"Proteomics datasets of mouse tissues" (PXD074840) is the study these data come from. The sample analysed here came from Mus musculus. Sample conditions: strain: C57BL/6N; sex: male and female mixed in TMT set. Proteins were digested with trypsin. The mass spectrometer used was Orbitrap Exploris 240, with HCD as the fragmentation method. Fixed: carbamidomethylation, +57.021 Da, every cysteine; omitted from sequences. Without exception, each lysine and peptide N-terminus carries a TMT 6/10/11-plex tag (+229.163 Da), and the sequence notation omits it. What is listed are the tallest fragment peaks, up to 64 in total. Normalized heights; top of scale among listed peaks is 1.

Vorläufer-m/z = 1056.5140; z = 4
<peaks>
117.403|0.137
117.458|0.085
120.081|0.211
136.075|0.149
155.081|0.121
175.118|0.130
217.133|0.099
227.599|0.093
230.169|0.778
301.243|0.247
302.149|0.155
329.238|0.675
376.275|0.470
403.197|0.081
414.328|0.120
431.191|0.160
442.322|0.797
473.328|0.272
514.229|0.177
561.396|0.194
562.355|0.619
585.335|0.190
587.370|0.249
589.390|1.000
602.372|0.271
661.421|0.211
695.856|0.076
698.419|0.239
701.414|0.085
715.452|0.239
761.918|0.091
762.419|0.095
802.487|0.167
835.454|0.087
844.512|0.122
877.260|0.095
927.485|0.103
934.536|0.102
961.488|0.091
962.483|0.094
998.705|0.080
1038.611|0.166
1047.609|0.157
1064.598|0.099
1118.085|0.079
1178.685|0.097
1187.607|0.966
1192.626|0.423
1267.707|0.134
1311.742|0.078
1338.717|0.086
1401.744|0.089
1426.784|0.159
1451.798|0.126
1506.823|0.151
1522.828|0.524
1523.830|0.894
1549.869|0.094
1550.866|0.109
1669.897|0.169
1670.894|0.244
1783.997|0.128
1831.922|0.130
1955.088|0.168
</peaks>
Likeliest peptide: TLSAISSSTDPTSYDGFGPFMPGFETIPYNDLPALER
Chance of being right: 0.90
Formula: C188[13C]4H285N42[15N]O62S
Backbone bonds with an ion: 11 of 36
From protein: Ornithine aminotransferase, mitochondrial (Oat, P29758)
Taxon: Mus musculus
Measured neutral mass: 4222.027 Da
What each peak is: 120.081 (imm F), 136.075 (imm Y), 175.118 (y1), 230.169 (tag ion), 302.149 (int. FGP), 431.191 (int. PGFE), 585.335 (y5), 602.372 (b4), 698.419 (y6), 715.452 (b5), 802.487 (b6), 927.485 (y8), 1187.607 (y10), 1192.626 (b10), 1401.744 (y12), 1831.922 (y16)